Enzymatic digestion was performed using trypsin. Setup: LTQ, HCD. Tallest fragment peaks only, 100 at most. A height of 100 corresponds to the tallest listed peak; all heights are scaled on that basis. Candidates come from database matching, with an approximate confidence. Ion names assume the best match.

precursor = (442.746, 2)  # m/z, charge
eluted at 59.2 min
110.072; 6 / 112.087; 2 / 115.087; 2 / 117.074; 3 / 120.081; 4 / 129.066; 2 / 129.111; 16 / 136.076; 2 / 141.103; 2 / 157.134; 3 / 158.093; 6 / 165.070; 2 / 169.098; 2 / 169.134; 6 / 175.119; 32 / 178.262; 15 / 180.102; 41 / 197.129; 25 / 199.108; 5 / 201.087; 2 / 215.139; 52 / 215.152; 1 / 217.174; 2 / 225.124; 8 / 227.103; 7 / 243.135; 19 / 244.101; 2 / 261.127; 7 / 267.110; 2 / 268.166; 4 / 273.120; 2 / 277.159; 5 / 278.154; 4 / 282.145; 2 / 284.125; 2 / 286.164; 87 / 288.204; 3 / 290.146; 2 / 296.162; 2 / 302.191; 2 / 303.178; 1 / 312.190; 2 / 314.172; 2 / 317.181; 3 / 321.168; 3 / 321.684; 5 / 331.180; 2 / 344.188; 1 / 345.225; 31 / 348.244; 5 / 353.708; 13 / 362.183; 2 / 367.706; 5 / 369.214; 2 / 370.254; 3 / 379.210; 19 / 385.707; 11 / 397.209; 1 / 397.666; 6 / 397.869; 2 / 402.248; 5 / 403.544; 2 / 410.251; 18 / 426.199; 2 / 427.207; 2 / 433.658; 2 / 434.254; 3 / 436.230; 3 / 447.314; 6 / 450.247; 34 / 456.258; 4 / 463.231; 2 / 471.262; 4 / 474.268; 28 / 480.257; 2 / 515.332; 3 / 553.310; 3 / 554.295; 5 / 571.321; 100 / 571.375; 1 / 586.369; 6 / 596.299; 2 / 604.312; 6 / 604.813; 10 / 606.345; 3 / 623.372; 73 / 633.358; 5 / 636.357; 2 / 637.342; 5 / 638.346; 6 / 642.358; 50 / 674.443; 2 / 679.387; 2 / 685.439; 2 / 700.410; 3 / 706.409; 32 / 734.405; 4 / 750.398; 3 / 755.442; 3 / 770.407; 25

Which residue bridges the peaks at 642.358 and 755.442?
The residue mass of leucine or isoleucine (L/I) is 113.084, which matches the gap of 113.084.

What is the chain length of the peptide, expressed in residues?
It contains 8 residues.

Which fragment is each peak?
mz,ion
175.119,y1
288.204,y2
345.225,y3
474.268,y4
571.321,y5
286.164,y5(2+)
642.358,y6
321.684,y6(2+)
755.442,y7
243.135,b2
314.172,b3
158.093,y1-NH3
456.258,y4-H2O
553.310,y5-H2O
554.295,y5-NH3
277.159,y5-H2O(2+)
225.124,b2-H2O
296.162,b3-H2O
215.139,a2
141.103,internal AP-CO
169.098,internal AP
199.108,internal PE-CO
227.103,internal PE
284.125,internal PEG
397.209,internal PEGI
112.087,R-NH3 immonium

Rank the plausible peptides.
- ELAPEGIR, 99%

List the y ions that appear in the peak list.
y1, y2, y3, y4, y5, y6 and y7.

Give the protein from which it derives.
Oxidoreductase protein (RHE_CH03862, Q2K3H8), residues 196 to 203.